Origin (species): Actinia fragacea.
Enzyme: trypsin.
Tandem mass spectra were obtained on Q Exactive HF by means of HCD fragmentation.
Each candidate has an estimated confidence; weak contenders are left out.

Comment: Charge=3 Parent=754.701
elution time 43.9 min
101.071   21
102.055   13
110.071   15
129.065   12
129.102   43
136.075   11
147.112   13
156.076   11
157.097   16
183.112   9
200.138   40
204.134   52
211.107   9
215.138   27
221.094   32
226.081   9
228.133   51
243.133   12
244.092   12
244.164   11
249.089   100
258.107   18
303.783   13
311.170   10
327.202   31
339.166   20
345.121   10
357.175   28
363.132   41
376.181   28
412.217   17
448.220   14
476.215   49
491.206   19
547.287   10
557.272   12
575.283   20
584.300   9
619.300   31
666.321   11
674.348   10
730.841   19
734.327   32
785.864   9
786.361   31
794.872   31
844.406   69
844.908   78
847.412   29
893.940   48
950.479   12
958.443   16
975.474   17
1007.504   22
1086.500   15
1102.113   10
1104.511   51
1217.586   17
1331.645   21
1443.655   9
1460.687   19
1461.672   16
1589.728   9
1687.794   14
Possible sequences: {"M[Oxidation]TNLVVQENIEQLDKDGDGK": 0.99}
Molecular formula: C93H156N26O37S
Calculated monoisotopic mass: 2261.0845 Da
Bond coverage: 17 of 19
From protein: Reticulocalbin-3 (LOC116295890, A0A6P8HTJ0)
Location: 191-210
Observed mass: 2261.081 Da
Stretches of unproven order: M1-T2, G17-D18
What each peak is: 147.112 -> y1; 204.134 -> y2; 376.181 -> y4; 491.206 -> y5; 619.300 -> y6; 734.327 -> y7; 847.412 -> y8; 975.474 -> y9; 1104.511 -> y10; 1217.586 -> y11; 1331.645 -> y12; 666.321 -> y12++; 1460.687 -> y13; 730.841 -> y13++; 794.872 -> y14++; 1687.794 -> y15; 844.406 -> y15++; 893.940 -> y16++; 950.479 -> y17++; 1007.504 -> y18++; 249.089 -> b2; 363.132 -> b3; 476.215 -> b4; 575.283 -> b5; 674.348 -> b6; 129.102 -> y1-H2O; 958.443 -> y9-NH3; 1086.500 -> y10-H2O; 1443.655 -> y13-NH3; 785.864 -> y14-H2O++; 786.361 -> y14-NH3++; 345.121 -> b3-H2O; 412.217 -> b4-CH4SO; 557.272 -> b5-H2O; 221.094 -> a2; 448.220 -> a4; 547.287 -> a5; 200.138 -> NL-CO internal; 215.138 -> IE-CO internal; 226.081 -> EN-H2O internal; 228.133 -> NL internal; 243.133 -> IE internal; 244.092 -> EN internal; 258.107 -> QE internal; 327.202 -> NLV internal; 339.166 -> VQE-H2O internal; 357.175 -> VQE internal; 101.071 -> immonium Q; 102.055 -> immonium E; 844.908 -> y15++ M+1